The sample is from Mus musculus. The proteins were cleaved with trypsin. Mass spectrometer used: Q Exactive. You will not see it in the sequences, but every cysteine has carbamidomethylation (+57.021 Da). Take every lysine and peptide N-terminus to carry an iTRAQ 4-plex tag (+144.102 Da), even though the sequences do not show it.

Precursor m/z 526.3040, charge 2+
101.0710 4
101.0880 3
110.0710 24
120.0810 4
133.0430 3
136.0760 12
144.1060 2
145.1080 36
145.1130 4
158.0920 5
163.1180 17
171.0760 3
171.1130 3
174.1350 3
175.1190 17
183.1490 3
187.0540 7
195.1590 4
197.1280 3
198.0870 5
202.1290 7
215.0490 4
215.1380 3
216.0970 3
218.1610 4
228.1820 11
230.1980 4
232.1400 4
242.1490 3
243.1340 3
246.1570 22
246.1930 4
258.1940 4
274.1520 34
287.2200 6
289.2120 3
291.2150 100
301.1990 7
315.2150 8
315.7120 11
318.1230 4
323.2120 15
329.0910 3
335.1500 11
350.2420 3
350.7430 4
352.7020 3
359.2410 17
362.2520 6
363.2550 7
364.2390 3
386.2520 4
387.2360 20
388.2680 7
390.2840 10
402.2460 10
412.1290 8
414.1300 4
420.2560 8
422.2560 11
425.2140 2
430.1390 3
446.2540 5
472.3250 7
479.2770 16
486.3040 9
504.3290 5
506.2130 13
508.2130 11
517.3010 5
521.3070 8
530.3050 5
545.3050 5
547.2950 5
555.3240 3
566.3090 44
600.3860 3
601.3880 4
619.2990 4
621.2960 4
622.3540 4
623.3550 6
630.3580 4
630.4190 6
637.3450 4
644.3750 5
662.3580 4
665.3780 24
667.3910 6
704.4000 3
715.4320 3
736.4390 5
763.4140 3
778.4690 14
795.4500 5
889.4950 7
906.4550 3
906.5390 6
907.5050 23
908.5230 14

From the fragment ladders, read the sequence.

The neutral mass of the precursor (m/z 526.3040, 2+) is 1050.593 Da.

The y series is read from the C-terminus and starts from water plus a proton (19.018):
y1 291.2150: +272.1972 = K(+144.10)
y2 422.2560: +131.0410 = M
y3 479.2770: +57.0210 = G
y4 566.3090: +87.0320 = S
y5 665.3780: +99.0690 = V
y6 778.4690: +113.0910 = L/I
The gap from the last y ion to the whole peptide (MH+) is 273.13, which corresponds to E with the terminal +144.10

b series, reading in from the N-terminus, initial value a proton (1.007):
b1 274.1520: +273.1447 = E with the terminal +144.10
b2 387.2360: +113.0840 = L/I
b3 486.3040: +99.0680 = V
b5 630.3580: +144.0540 = possibly G + S (order not shown)
Between the last b ion and the whole peptide (MH+ - H2O): 403.23 = possibly K(+144.10) + M (order not shown)

The spectrum matches EIVSGMK, whose calculated mass is 1050.599 Da. The masses do not tell L from I, so that choice is not read from the ladders.

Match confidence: 99%
Ion assignments: 291.2150 y1, 566.3090 y4, 145.1080 intact tag, 274.1520 b1, 665.3780 y5, 246.1570 a1, 387.2360 b2, 359.2410 a2, 479.2770 y3, 778.4690 y6, 422.2560 y2, 486.3040 b3, 517.3010 precursor-H2O^2, 630.3580 b5, 555.3240 b4-H2O